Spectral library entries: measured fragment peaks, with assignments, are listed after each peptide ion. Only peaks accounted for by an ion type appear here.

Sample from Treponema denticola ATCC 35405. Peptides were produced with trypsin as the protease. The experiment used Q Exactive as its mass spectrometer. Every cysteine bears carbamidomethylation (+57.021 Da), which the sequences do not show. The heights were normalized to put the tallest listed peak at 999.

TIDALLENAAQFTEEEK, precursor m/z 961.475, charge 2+
* 120.081:74 = Imm-F
* 129.102:142 = y1-H2O+
* 130.086:63 = y1-NH3+
* 147.113:105 = y1+
* 159.076:56 = int. DA-CO
* 185.129:66 = int. AL
* 187.072:143 = int. DA
* 187.144:999 = a2+
* 197.128:94 = b2-H2O+
* 215.139:473 = b2+
* 229.118:103 = int. ID
* 243.134:83 = int. LE
* 258.144:139 = y2-H2O+
* 259.092:88 = int. EE
* 271.139:33 = int. AAQ
* 276.156:144 = y2+
* 297.119:33 = int. ENA-H2O
* 300.155:386 = int. IDA
* 312.155:91 = b3-H2O+
* 315.130:57 = int. ENA
* 330.165:664 = b3+
* 357.178:59 = int. LEN
* 373.208:83 = a4+
* 383.193:414 = b4-H2O+
* 387.188:203 = y3-H2O+
* 401.203:511 = b4+
* 405.199:113 = y3+
* 413.240:88 = int. IDAL
* 428.214:59 = int. LENA
* 486.292:68 = a5+
* 496.277:236 = b5-H2O+
* 514.291:97 = b5+
* 516.228:81 = y4-H2O+
* 534.238:119 = y4+
* 609.359:52 = b6-H2O+
* 617.276:81 = y5-H2O+
* 635.287:335 = y5+
* 764.341:78 = y6-H2O+
* 782.355:296 = y6+
* 893.391:112 = y7-NH3+
* 910.424:122 = y7+
* 981.448:201 = y8+
* 1052.494:131 = y9+
* 1166.535:169 = y10+
* 1277.565:62 = y11-H2O+
* 1295.576:156 = y11+
* 1408.670:140 = y12+
Estimated confidence: 99%

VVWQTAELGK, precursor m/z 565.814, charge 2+
* 129.102:454 = y1-H2O+
* 130.086:156 = y1-NH3+
* 143.118:150 = int. LG-CO
* 147.113:179 = y1+
* 159.092:999 = Imm-W
* 171.113:194 = int. LG
* 171.149:614 = a2+
* 173.092:61 = int. TA
* 186.124:34 = y2-H2O+
* 199.144:117 = b2+
* 201.086:113 = int. AE
* 204.134:208 = y2+
* 215.140:28 = int. EL-CO
* 243.134:31 = int. EL
* 315.144:130 = int. WQ
* 317.218:273 = y3+
* 416.193:36 = int. WQT
* 428.250:74 = y4-H2O+
* 430.195:24 = int. QTAE
* 446.261:81 = y4+
* 517.295:112 = y5+
* 618.347:276 = y6+
* 728.390:68 = y7-H2O+
* 729.379:320 = y7-NH3+
* 932.486:140 = y8+
Estimated confidence: 99%

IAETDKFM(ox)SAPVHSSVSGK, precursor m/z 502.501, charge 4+
* 120.081:258 = Imm-F
* 129.102:999 = y1-H2O+
* 130.086:288 = y1-NH3+
* 147.113:361 = y1+
* 157.134:253 = a2+
* 185.128:135 = b2+
* 186.123:48 = y2-H2O+
* 187.109:48 = y2-NH3+
* 204.135:96 = y2+
* 226.119:106 = int. VSG-H2O
* 244.129:64 = int. VSG
* 291.166:140 = y3+
* 351.182:96 = y7++
* 411.201:37 = int. VHSS
* 449.245:68 = y9++
* 477.268:63 = y5+
* 564.300:178 = y6+
* 683.345:42 = y7-H2O+
* 701.357:187 = y7+
* 800.430:44 = y8+
* 897.481:144 = y9+
Estimated confidence: 99%